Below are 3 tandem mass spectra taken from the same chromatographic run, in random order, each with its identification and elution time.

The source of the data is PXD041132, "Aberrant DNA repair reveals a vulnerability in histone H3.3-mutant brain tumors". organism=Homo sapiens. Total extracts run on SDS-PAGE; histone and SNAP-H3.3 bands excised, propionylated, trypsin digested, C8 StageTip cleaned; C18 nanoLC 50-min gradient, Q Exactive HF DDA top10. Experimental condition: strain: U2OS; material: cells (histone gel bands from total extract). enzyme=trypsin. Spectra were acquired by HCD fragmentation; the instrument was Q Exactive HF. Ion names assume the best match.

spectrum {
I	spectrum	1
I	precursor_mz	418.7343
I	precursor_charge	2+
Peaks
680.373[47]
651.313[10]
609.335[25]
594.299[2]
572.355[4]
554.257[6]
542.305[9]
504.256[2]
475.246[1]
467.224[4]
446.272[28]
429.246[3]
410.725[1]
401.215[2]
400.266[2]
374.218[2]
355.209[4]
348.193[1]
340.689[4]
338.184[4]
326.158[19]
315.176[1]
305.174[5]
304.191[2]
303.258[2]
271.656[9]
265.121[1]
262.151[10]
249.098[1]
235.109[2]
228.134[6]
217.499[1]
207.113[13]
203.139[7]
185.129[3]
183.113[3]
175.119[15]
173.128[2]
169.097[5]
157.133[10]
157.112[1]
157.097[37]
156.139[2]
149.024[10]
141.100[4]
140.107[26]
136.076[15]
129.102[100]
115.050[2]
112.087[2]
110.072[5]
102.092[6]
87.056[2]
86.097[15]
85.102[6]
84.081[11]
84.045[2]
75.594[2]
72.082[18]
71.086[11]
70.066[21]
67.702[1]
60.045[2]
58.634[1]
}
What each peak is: 175.119 [y1] | 262.151 [y2] | 446.272 [y3] | 609.335 [y4] | 305.174 [y4^2] | 680.373 [y5] | 340.689 [y5^2] | 157.097 [b2] | 228.134 [b3] | 429.246 [y3-NH3] | 129.102 [a2] | 207.113 [AY-CO internal] | 235.109 [AY internal] | 348.193 [YK(+56.03) internal] | 60.045 [imm(S)] | 72.082 [imm(V)] | 112.087 [imm(R-NH3)] | 136.076 [imm(Y)]
Candidate: GVAYK(+56.03)SR
ID confidence: good, 90%
Also possible: n/a
RT (min): 32.3

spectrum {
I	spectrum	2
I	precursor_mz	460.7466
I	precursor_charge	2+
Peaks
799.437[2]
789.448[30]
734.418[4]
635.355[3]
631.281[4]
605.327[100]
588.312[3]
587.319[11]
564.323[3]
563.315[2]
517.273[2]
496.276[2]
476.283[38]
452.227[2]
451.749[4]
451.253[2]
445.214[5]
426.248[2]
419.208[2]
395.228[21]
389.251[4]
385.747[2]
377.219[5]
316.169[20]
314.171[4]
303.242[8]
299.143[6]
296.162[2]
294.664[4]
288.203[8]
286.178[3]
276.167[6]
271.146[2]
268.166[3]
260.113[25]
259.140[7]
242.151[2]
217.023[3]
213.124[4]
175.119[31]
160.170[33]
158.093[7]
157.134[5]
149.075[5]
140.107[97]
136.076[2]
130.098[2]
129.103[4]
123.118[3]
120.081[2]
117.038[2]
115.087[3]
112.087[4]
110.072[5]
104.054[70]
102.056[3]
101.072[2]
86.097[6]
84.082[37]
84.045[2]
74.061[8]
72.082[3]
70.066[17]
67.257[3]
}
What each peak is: 175.119 [y1] | 276.167 [y2] | 389.251 [y3] | 476.283 [y4] | 605.327 [y5] | 789.448 [y6] | 395.228 [y6^2] | 316.169 [b2] | 445.214 [b3] | 158.093 [y1-NH3] | 259.140 [y2-NH3] | 587.319 [y5-H2O] | 299.143 [b2-NH3] | 286.178 [K(+56.03)E-CO internal] | 296.162 [K(+56.03)E-H2O internal] | 314.171 [K(+56.03)E internal] | 74.061 [imm(T)] | 84.045 [imm(E-H2O)] | 86.097 [imm(L/I)] | 102.056 [imm(E)] | 104.054 [imm(M)] | 112.087 [imm(R-NH3)]
Candidate: MK(+56.03)ESITR
ID confidence: good, 90%
Also possible: n/a
RT (min): 35.6

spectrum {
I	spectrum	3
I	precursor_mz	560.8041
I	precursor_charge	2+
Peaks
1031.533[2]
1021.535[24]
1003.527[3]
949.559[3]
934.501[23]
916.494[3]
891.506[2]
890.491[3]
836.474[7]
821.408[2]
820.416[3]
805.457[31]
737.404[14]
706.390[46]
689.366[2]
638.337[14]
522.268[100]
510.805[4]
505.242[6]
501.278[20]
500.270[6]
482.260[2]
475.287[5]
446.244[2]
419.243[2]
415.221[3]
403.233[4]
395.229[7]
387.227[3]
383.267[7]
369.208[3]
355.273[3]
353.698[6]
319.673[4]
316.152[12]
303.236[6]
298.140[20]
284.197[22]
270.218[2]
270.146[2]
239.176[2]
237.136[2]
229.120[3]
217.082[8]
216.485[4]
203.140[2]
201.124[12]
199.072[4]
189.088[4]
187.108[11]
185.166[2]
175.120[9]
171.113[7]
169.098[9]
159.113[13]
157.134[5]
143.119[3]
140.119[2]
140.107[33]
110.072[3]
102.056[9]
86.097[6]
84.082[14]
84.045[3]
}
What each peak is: 175.120 [y1] | 522.268 [y4] | 706.390 [y5] | 353.698 [y5^2] | 805.457 [y6] | 403.233 [y6^2] | 934.501 [y7] | 1021.535 [y8] | 187.108 [b2] | 316.152 [b3] | 415.221 [b4] | 505.242 [y4-NH3] | 689.366 [y5-NH3] | 916.494 [y7-H2O] | 1003.527 [y8-H2O] | 169.098 [b2-H2O] | 298.140 [b3-H2O] | 159.113 [a2] | 387.227 [a4] | 189.088 [SE-CO internal] | 199.072 [SE-H2O internal] | 201.124 [EV-CO internal] | 217.082 [SE internal] | 229.120 [EV internal] | 284.197 [VK(+56.03) internal] | 500.270 [SEVK(+56.03) internal] | 84.045 [imm(E-H2O)] | 102.056 [imm(E)]
Candidate: VSEVK(+56.03)PSYR
ID confidence: good, 90%
Also possible: n/a
RT (min): 38.6